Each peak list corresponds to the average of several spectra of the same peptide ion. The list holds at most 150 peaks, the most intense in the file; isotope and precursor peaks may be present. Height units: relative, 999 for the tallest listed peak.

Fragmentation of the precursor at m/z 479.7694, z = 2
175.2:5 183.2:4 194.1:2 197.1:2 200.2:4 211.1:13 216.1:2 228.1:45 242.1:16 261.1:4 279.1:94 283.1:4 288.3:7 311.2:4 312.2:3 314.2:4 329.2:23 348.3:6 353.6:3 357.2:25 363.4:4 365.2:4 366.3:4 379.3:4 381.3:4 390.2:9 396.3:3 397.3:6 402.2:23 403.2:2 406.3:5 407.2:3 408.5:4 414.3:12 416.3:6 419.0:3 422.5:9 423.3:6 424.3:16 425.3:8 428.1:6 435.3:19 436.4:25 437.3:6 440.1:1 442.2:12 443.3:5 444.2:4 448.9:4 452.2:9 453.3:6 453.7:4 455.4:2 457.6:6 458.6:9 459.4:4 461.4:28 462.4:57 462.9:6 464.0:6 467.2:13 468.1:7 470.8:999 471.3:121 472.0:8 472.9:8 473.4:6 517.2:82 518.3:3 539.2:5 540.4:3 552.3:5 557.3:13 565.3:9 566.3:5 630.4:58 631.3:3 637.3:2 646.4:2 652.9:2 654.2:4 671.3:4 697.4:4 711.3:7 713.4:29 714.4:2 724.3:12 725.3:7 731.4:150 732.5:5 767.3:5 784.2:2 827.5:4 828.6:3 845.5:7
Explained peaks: y3 +NLR (402.2), y4 +D (517.2), y5 +I (630.4), y6 +T (731.4), b2 +LN (228.1), b3 +T (329.2), y6-H2O (713.4), y6-H2O 2+ (357.2), parent-H2O 2+ (470.8), y3 M+1 (403.2), y4 M+1 (518.3), y5 M+1 (631.3), y6-H2O M+1 (714.4), y6 M+1 (732.5)
First choice: LNTIDNLR [0.99]
Formula: C40H71N13O14
Explained intensity: 65%
Bond coverage: 4 of 7
Protein: Biotin synthase (bio2, O59778)
Position in protein: 192-199
Protein's organism: Schizosaccharomyces pombe
Residues whose order the peaks leave open: L1-N2, N6-R8

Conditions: The sample analysed here came from Schizosaccharomyces pombe. Fragmentation used: CID. Expect fragment mass errors of up to 0.5 m/z.